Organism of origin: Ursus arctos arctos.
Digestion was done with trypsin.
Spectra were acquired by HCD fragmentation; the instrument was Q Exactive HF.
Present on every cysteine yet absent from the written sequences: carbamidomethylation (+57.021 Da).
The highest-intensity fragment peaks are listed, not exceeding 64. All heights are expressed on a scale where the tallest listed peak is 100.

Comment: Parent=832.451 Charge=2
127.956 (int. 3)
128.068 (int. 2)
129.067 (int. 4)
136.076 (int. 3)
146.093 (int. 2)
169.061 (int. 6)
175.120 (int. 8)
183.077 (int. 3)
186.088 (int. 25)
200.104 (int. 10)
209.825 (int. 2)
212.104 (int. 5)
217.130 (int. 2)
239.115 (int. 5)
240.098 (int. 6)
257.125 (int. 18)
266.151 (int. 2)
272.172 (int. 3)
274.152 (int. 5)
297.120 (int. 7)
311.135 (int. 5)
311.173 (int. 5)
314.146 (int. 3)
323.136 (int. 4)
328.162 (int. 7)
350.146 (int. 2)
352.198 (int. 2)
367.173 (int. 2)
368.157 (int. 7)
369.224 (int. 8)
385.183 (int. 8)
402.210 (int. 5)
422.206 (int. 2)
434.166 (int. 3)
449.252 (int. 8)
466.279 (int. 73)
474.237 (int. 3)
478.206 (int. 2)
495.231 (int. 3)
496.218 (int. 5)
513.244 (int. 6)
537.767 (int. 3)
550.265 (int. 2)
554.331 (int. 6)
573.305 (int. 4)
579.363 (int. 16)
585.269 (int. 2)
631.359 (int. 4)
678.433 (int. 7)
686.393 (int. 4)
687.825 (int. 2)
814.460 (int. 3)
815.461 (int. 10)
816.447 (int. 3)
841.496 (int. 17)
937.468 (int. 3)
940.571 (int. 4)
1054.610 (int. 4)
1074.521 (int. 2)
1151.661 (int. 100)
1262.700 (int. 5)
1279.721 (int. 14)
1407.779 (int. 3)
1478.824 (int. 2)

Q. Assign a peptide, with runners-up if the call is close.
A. GQAQQPNVYVLPPPR
Conf.: 0.99
Lower-ranked matches: -

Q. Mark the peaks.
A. 175.120 -> y1 | 272.172 -> y2 | 369.224 -> y3 | 466.279 -> y4 | 579.363 -> y5 | 678.433 -> y6 | 841.496 -> y7 | 940.571 -> y8 | 1054.610 -> y9 | 1151.661 -> y10 | 1279.721 -> y11 | 1407.779 -> y12 | 1478.824 -> y13 | 186.088 -> b2 | 257.125 -> b3 | 385.183 -> b4 | 513.244 -> b5 | 352.198 -> y3-17 | 449.252 -> y4-17 | 1262.700 -> y11-17 | 169.061 -> b2-17 | 239.115 -> b3-18 | 240.098 -> b3-17 | 367.173 -> b4-18 | 368.157 -> b4-17 | 495.231 -> b5-18 | 496.218 -> b5-17 | 200.104 -> internal QA | 212.104 -> internal PN | 311.173 -> internal PNV | 328.162 -> internal QAQ | 474.237 -> internal PNVY | 573.305 -> internal PNVYV | 686.393 -> internal PNVYVL | 136.076 -> imm Y

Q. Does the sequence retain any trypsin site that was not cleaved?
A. It has none.

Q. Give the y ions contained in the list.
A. y1, y2, y3, y4, y5, y6, y7, y8, y9, y10, y11, y12 and y13.

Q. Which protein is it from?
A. Ig-like domain-containing protein (A0A452RR23, Ursus americanus), residues 241 to 255; it is shared, with other genes numbering 9.

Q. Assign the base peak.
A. Assignment for m/z 1151.661: y10, i.e. the last 10 residues (PNVYVLPPPR), charge 1+.